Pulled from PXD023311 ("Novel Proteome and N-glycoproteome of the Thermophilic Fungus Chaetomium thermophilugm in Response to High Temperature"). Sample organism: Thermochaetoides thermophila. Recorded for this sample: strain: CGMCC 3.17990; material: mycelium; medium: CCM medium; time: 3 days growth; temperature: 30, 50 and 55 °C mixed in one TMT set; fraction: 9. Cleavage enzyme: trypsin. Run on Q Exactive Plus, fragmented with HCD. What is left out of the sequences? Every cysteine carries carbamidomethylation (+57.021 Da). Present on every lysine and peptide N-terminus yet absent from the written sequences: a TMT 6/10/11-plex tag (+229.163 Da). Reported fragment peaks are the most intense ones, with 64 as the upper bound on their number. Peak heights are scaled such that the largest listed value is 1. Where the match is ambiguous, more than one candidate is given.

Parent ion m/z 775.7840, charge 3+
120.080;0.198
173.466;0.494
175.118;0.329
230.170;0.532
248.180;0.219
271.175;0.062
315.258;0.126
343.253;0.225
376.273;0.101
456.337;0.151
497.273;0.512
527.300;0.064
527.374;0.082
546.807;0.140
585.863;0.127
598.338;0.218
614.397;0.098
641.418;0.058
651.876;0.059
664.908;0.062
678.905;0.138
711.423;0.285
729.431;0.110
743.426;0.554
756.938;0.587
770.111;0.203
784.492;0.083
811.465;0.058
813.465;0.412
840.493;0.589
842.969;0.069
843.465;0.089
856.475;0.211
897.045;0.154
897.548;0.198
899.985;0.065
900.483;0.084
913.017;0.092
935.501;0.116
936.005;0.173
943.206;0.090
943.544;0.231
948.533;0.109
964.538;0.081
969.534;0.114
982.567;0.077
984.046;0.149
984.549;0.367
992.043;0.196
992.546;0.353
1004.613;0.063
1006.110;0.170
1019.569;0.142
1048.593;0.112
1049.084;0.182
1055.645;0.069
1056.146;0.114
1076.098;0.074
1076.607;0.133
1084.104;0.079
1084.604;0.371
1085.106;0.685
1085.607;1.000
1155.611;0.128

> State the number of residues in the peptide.
Residues: 17.

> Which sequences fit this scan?
LLANGDKWEPELAAAIR (secure, 99%)

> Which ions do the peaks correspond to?
175.118: y1, 614.397: y6, 840.493: y8, 969.534: y9, 1155.611: y10, 756.938: y11²⁺, 842.969: y13²⁺, 899.985: y14²⁺, 935.501: y15²⁺, 992.043: y16²⁺, 343.253: b1, 456.337: b2, 527.374: b3, 641.418: b4, 813.465: b6, 585.863: b7²⁺, 678.905: b8²⁺, 743.426: b9²⁺, 856.475: b11²⁺, 913.017: b12²⁺, 948.533: b13²⁺, 984.046: b14²⁺, 1019.569: b15²⁺, 271.175: y2-NH3, 315.258: a1, 770.111: precursor-NH3³⁺, 230.170: cleaved tag, 843.465: y13²⁺ M+1, 900.483: y14²⁺ M+1, 936.005: y15²⁺ M+1, 992.546: y16²⁺ M+1

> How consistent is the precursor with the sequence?
Computed m/z 775.7825, giving +1.9 ppm error.

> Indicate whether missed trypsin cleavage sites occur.
The number of missed sites is 1: after K7.

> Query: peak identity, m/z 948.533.
That peak, m/z 948.533, is b13²⁺: the first 13 residues (LLANGDKWEPELA), charge 2+.